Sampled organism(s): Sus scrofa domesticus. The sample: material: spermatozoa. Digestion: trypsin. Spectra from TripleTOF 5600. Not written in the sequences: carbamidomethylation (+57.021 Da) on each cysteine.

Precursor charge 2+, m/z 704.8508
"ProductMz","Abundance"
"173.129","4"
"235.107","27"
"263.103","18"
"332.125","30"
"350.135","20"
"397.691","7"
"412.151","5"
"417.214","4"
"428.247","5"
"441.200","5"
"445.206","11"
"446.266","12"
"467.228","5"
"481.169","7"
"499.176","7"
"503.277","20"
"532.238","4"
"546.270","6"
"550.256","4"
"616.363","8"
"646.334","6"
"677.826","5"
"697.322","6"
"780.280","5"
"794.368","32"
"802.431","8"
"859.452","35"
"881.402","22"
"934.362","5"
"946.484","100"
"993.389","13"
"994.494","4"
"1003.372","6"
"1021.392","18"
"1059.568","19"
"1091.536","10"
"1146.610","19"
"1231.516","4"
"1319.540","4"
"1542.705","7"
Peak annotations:
946.484	y10
859.452	y9
332.125	b3-H2O
235.107	a2
350.135	b3
503.277	y5
1146.610	y12
1059.568	y11
263.103	b2
445.206	b4-H2O
616.363	y6
802.431	y8
428.247	y4-H2O
550.256	b5
532.238	b5-H2O
Top hit: DFSISGGELGPTTK
How sure: firm
Next best: none close
Modifications: none; Calculated mass: 1407.6882 Da; Cleavages seen: 7 of 13; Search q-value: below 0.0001; Order not fixed by the main ion series: D1-F2, G7-E8, G10-K14